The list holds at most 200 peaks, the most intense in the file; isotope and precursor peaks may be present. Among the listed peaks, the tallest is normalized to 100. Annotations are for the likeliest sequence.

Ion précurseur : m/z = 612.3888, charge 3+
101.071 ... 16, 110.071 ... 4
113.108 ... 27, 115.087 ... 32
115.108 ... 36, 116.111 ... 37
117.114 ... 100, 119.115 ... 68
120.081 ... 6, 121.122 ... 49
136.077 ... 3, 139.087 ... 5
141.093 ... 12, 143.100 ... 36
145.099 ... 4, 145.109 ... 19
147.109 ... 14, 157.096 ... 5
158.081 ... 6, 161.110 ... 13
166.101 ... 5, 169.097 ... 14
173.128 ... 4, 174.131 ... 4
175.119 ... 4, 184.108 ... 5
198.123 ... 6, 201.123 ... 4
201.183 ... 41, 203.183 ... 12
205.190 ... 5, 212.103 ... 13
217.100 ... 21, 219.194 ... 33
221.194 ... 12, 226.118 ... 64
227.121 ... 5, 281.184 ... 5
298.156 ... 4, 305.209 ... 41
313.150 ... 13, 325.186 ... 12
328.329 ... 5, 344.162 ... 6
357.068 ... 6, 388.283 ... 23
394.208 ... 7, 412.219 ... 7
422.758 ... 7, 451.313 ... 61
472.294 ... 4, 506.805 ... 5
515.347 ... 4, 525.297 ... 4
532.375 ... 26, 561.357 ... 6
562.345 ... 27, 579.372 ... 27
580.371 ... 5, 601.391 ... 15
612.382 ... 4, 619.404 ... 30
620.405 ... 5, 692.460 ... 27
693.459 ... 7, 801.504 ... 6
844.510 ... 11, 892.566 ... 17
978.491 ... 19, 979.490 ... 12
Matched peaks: 451.313 [y1], 579.372 [y2], 692.460 [y3], 892.566 [y5], 532.375 [b2], 619.404 [b3], 844.510 [b5], 422.758 [b5²⁺], 472.294 [b6²⁺], 561.357 [y2-H2O], 562.345 [y2-NH3], 515.347 [b2-NH3], 601.391 [b3-H2O], 506.805 [b7-H2O²⁺], 612.382 [p³⁺], 313.150 [int SPQ], 325.186 [int PQV], 412.219 [int VSPQ], 525.297 [int PQVSL], 101.071 [immonium Q], 305.209 [whole tag], 113.108 [reporter], 115.108 [reporter], 116.111 [reporter], 117.114 [reporter], 119.115 [reporter], 121.122 [reporter], 580.371 [y2+i], 620.405 [b3+i], 693.459 [y3+i]
Possible sequences:
1) K[+304.2054]VSPQVSLLQK[+304.2054] (confidence 90%)
Mods: an iTRAQ 8-plex tag on K1 and an iTRAQ 8-plex tag on K11 | Theoretical neutral mass: 1834.1501 Da | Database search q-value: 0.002

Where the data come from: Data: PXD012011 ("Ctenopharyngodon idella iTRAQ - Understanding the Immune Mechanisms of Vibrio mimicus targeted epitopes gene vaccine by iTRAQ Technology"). Biological source: Ctenopharyngodon idella. Proteins were digested with trypsin. Spectrometer: Q Exactive.